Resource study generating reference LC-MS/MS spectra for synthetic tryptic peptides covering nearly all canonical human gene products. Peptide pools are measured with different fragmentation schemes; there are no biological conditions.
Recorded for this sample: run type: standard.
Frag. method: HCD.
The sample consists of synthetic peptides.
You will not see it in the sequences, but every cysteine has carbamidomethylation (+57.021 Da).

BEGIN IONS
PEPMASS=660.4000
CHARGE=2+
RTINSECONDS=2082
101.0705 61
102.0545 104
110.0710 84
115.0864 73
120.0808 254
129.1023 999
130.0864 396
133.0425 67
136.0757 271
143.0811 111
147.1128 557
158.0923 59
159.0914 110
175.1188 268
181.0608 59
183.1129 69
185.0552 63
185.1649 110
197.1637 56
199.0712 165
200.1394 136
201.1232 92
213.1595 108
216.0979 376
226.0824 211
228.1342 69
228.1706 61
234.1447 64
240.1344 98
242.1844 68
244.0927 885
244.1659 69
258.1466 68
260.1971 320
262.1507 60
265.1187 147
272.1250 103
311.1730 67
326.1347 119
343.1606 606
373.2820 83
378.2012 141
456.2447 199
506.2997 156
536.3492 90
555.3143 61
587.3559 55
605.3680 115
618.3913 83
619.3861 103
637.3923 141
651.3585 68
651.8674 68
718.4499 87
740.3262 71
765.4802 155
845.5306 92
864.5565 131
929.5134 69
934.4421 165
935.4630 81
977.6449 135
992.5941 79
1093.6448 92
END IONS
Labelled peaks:
m/z 147.1128: y1
m/z 260.1971: y2
m/z 373.2820: y3
m/z 536.3492: y4
m/z 637.3923: y5
m/z 765.4802: y6
m/z 864.5565: y7
m/z 977.6449: y8
m/z 244.0927: b2
m/z 343.1606: b3
m/z 456.2447: b4
m/z 555.3143: b5
m/z 587.3559: b10++
m/z 129.1023: y1-H2O
m/z 130.0864: y1-NH3
m/z 242.1844: y2-H2O
m/z 619.3861: y5-H2O
m/z 226.0824: b2-H2O
m/z 326.1347: b3-NH3
m/z 929.5134: b8-H2O
m/z 216.0979: a2
m/z 185.1649: internal-VL-CO
m/z 213.1595: internal-VL
m/z 228.1706: internal-VK
m/z 265.1187: internal-TY
m/z 378.2012: internal-TYI
m/z 506.2997: internal-KTYI
m/z 102.0545: immonium E
m/z 136.0757: immonium Y
Peptide call: NEVLVKTYIIK (99%)
Modifications: none
Formula: C62H106N14O17
Calculated mass: 1318.7860 Da
Mass error: -0.4 ppm
Matched intensity: 67%
Measured neutral mass: 1318.785 Da